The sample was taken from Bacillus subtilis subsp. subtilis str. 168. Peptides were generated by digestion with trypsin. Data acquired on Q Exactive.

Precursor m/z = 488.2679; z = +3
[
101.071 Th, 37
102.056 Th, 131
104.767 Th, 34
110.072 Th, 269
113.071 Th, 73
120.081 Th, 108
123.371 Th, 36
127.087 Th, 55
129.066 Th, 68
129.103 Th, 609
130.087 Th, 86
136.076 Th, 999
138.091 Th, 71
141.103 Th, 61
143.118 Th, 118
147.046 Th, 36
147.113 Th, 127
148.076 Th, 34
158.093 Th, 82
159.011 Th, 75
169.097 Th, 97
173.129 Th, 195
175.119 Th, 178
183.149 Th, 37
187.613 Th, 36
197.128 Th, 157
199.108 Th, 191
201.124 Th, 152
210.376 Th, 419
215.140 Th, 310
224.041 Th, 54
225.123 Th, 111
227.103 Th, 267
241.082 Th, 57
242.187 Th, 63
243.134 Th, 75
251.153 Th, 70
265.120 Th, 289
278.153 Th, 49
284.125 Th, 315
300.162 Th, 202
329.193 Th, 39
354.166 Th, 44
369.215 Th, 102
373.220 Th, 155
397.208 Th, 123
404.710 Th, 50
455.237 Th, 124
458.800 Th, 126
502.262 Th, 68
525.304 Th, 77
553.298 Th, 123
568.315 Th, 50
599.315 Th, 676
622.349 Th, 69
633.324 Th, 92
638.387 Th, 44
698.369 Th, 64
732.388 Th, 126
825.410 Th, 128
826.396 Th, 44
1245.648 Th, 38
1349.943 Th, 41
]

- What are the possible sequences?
  IKPADIPEPETPR - 0.99

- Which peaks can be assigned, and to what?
  immonium E 102.06, y1-NH3 158.09, y1 175.12, b4-NH3^2 197.13, b2 242.19, int. PAD 284.13, y5^2 300.16, y3 373.22, int. PADI 397.21, y4 502.26, b5 525.30, y5 599.32, b6 638.39, y7 825.41

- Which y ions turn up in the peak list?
  y1, y3, y4, y5 and y7.

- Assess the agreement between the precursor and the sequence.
  m/z (calc) = 488.2682; error = -0.6 ppm.

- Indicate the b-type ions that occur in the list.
  b2, b5 and b6.

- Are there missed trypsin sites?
  No site was missed.